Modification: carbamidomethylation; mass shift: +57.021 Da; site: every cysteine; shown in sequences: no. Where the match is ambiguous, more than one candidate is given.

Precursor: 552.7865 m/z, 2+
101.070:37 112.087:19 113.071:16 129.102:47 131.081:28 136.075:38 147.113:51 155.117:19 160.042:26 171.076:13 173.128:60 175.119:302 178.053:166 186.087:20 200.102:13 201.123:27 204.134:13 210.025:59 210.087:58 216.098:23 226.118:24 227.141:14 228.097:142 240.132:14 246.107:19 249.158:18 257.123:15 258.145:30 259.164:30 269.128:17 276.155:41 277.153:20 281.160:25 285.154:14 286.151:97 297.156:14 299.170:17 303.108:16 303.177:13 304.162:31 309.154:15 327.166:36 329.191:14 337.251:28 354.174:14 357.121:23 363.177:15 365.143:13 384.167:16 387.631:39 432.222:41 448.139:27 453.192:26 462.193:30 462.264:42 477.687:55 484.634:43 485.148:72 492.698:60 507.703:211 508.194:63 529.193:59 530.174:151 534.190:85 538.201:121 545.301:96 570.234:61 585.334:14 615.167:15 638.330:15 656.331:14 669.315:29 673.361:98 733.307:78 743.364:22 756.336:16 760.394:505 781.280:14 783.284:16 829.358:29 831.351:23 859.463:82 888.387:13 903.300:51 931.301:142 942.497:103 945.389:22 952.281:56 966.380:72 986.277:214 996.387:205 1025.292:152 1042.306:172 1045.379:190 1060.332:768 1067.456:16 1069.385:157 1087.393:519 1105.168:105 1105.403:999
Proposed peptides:
* GSTVSQLQER (0.99)
Modified residues: none
Elemental formula: C44H77N15O18
Theoretical neutral mass: 1103.5571 Da
Precursor error: +1.2 ppm
Protein match: Apolipoprotein A-I (Apoa1, Q00623)
Organism: Mus musculus
Order not fixed by the main ion series: G1-T3, S5-Q6
Ions assigned:
| m/z | ion |
|---|---|
| 101.070 | imm. Q |
| 112.087 | imm. R-NH3 |
| 175.119 | y1 |
| 228.097 | b3-H2O |
| 246.107 | b3 |
| 286.151 | y2-H2O |
| 304.162 | y2 |
| 327.166 | b4-H2O |
| 432.222 | y3 |
| 545.301 | y4 |
| 656.331 | b7-NH3 |
| 673.361 | b7 |
| 743.364 | y6-NH3 |
| 760.394 | y6 |
| 859.463 | y7 |
| 942.497 | y8-H2O |

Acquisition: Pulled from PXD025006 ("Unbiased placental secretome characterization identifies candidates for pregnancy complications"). Material from Mus musculus was analysed. Enzymatic digestion was performed using trypsin. These spectra were measured on Q Exactive.